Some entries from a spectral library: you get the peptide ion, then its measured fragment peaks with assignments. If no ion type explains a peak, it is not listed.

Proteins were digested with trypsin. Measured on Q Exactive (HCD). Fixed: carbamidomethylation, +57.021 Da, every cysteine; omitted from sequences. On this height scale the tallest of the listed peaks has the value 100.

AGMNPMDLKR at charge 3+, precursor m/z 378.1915
84.081:24[K-NH3 immonium]  86.097:100[L/I immonium]  87.056:18[N immonium]  101.072:31[a2]  104.054:79[M immonium]  129.066:20[b2]  158.092:4[y1-NH3]  161.074:24[internal GM-CO]
175.119:54[y1]  189.070:18[internal GM]  201.106:18[internal PM-CO]  208.653:9[y3^2]  229.101:3[internal PM]  246.090:12[internal MN]  303.214:11[y2]  331.689:4[y5^2]
344.128:10[internal PMD]  380.214:81[y6^2]  416.303:25[y3]  428.720:13[y7-NH3^2]  437.235:11[y7^2]  513.316:23[y4-H2O]  531.329:47[y4]  662.365:39[y5]
759.421:79[y6]  873.458:13[y7]
Match confidence: firm, 99%

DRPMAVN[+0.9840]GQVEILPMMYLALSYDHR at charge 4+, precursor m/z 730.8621
201.125:7[internal LS]  215.140:28[internal EI-CO]  227.177:7[internal IL]  229.119:26[internal VE]  243.135:29[internal EI]  255.109:11[b2-NH3]  272.135:18[b2]  301.113:20[internal N[+0.9840]GQ]
312.178:94[y2]  360.143:30[internal PMM]  421.693:7[b8^2]  472.231:6[a4]  485.725:8[b9^2]  500.233:10[b4]  523.206:21[internal PMMY]  535.260:8[b10^2]
543.274:20[a5]  571.268:69[b5]  590.268:8[y4]  642.342:24[a6]  670.337:77[b6]  677.299:60[y5]  707.329:11[internal PMMYLA]  748.858:71[y12^2]
785.362:45[b7]  790.385:49[y6]  805.405:20[y13^2]  842.387:43[b8]  861.422:73[y7]  892.437:7[b16^2]  926.462:7[y15^2]  942.449:23[a9]
952.433:7[b9-H2O]  956.504:8[y8-H2O]  970.443:100[b9]  974.509:57[y8]  1041.517:9[a10]  1069.509:18[b10]  1137.573:56[y9]  1198.561:27[b11]
1268.615:36[y10]  1399.643:10[y11]  1496.708:72[y12]
Match confidence: firm, 99%